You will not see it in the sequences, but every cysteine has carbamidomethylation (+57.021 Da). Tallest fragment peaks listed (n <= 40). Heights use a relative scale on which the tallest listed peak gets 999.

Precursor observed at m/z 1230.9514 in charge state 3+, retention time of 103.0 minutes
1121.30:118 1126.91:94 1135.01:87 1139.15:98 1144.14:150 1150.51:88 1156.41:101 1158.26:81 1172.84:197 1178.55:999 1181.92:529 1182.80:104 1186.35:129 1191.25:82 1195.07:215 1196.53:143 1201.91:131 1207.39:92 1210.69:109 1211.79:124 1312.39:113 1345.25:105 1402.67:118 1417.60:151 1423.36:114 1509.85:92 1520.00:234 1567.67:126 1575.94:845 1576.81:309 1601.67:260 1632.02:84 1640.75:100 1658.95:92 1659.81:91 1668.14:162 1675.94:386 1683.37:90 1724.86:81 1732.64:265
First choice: VQLAEPELEQAAHLIQALNNYEDVIHVYDNIE, probability 0.90
Modifications: none | Chemical formula: C164H252N42O55 | Theoretical neutral mass: 3689.8213 Da | Bonds covered: 9 of 31 | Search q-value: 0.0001 | Order taken from the database: V1-Q2, P6-V24, I25-V27, N30-I31
Peak annotations: b31+++ at 1181.92, b24++ at 1345.25, b27++ at 1520.00, y27++ at 1575.94, b28++ at 1601.67, y28++ at 1640.75, b29++ at 1658.95, y29++ at 1675.94, y30++ at 1732.64

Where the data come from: Digestion enzyme: trypsin. The method of fragmentation was CID. Fragment m/z values are accurate only to about 0.5.